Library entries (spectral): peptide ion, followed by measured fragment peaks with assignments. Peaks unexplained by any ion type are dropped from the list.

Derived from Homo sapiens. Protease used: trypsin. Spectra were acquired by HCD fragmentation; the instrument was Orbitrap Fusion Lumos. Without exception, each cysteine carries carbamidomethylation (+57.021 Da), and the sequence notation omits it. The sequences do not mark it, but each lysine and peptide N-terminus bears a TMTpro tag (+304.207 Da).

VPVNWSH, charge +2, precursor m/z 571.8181
110.071:24.0 [imm H]
156.077:82.6 [y1]
159.092:34.2 [imm W]
169.134:2.2 [int(PV-CO)]
197.128:2.1 [int(PV)]
225.098:16.2 [y2-H2O]
243.109:36.1 [y2]
273.134:2.9 [int(NW-CO)]
301.129:3.1 [int(NW)]
305.215:6.9 [cleaved tag]
311.171:13.4 [int(PVN)]
376.288:16.1 [a1]
388.161:1.7 [int(NWS)]
404.283:100.0 [b1]
411.178:1.1 [y3-H2O]
429.188:5.9 [y3]
497.250:4.6 [int(PVNW)]
501.336:3.4 [b2]
526.204:1.2 [y4-NH3]
543.231:5.7 [y4]
562.813:2.1 [precursor-H2O^2+]
584.283:3.4 [int(PVNWS)]
600.404:22.3 [b3]
686.452:4.4 [a4]
714.447:44.2 [b4]
721.340:1.7 [y6-H2O]
722.326:1.2 [y6-NH3]
739.352:17.2 [y6]
872.531:7.2 [a5]
900.526:9.5 [b5]
959.563:1.9 [a6]
969.547:3.0 [b6-H2O]
970.536:1.8 [b6-NH3]
987.557:7.0 [b6]
Confidence: 99%

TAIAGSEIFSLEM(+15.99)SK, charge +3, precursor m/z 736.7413
120.081:13.7 [imm F]
173.128:8.1 [int(SL-CO)]
199.071:9.4 [int(SE-H2O)]
201.123:4.0 [int(SL)]
215.139:2.8 [int(EI-CO)]
217.081:3.1 [int(SE)]
217.097:2.0 [int(FS-H2O)]
233.164:1.9 [int(IF-CO)]
235.107:3.2 [int(FS)]
243.133:4.4 [int(EI)]
256.092:3.7 [int(GSE-H2O)]
259.074:6.5 [int(EM(+15.99)-H2O)]
260.674:3.4 [y2-H2O^2+]
261.160:1.4 [int(IF)]
274.103:1.9 [int(GSE)]
277.085:2.9 [int(EM(+15.99))]
305.214:3.5 [cleaved tag]
330.166:3.8 [int(SEI)]
330.181:9.5 [int(IFS-H2O)]
334.192:2.4 [y3-H2O^2+]
343.197:4.2 [y3^2+]
345.140:2.2 [int(AGSE)]
348.191:2.4 [int(IFS)]
398.713:1.7 [y4-H2O^2+]
406.262:5.0 [b1]
407.718:1.9 [y4^2+]
451.320:30.9 [y1]
477.234:1.7 [int(SEIF)]
477.299:14.4 [b2]
520.341:5.6 [y2-H2O]
538.352:53.6 [y2]
562.388:2.3 [a3]
590.383:41.5 [b3]
621.389:22.1 [y3-CH4SO]
661.421:24.1 [b4]
667.377:1.5 [y3-H2O]
685.387:27.5 [y3]
718.441:21.8 [b5]
750.431:24.4 [y4-CH4SO]
777.479:1.9 [a6]
787.463:18.1 [b6-H2O]
796.419:6.5 [y4-H2O]
805.474:13.4 [b6]
814.430:26.5 [y4]
863.515:8.0 [y5-CH4SO]
906.521:5.3 [a7]
916.506:10.4 [b7-H2O]
927.514:6.8 [y5]
934.516:100.0 [b7]
950.547:11.3 [y6-CH4SO]
996.535:1.8 [y6-H2O]
1014.545:11.2 [y6]
1019.606:2.5 [a8]
1029.588:1.8 [b8-H2O]
1047.600:30.7 [b8]
1097.615:6.0 [y7-CH4SO]
1161.613:5.4 [y7]
1166.675:1.8 [a9]
1194.668:7.9 [b9]
1195.671:8.2 [b9 isotope]
1263.690:9.8 [b10-H2O]
1264.692:10.4 [b10-H2O isotope]
1281.702:3.7 [b10]
1282.703:5.6 [b10 isotope]
Confidence: 99%

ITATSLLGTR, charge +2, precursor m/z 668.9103
158.092:12.1 [y1-NH3]
175.119:40.9 [y1]
305.214:54.9 [cleaved tag]
316.161:20.6 [y3-NH3]
333.187:7.1 [y3]
390.304:34.1 [a1]
418.299:98.7 [b1]
429.245:9.3 [y4-NH3]
446.274:7.9 [y4]
519.345:10.8 [b2]
559.355:11.3 [y5]
590.384:11.3 [b3]
646.387:13.9 [y6]
659.904:34.7 [precursor-H2O^2+]
691.431:9.9 [b4]
747.435:12.3 [y7]
760.452:26.2 [b5-H2O]
778.463:27.1 [b5]
818.472:23.8 [y8]
863.552:13.6 [a6]
873.538:14.2 [b6-H2O]
891.547:37.6 [b6]
919.520:100.0 [y9]
1004.631:21.0 [b7]
1061.656:11.4 [b8]
Confidence: 99%